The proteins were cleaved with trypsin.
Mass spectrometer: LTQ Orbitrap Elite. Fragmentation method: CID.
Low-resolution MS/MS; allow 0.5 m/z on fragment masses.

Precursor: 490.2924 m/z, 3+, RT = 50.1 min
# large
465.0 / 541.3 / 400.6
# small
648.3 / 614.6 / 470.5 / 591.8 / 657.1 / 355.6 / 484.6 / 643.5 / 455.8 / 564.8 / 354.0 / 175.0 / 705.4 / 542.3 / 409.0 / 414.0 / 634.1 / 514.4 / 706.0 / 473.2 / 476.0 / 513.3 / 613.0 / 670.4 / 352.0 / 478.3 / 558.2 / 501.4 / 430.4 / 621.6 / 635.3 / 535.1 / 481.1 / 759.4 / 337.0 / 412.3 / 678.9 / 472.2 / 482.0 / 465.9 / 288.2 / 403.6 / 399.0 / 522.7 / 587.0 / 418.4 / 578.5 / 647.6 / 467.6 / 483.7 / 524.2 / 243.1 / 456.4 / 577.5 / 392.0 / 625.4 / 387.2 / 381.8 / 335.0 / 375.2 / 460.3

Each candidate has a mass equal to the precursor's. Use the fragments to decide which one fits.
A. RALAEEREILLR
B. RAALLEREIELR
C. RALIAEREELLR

A
Matches among the b and y ions: 16 for A, 8 for B and 9 for C.

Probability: 99%
What each peak is:
y1	175.0
y2	288.2
y6++	400.6
b4	412.3
y7-H2O++	455.8
y7++	465.0
prec-H2O+++	484.6
y4	514.4
b5	541.3
b5 13C	542.3
y9++	564.8
y5	643.5
y11++	657.1
b6	670.4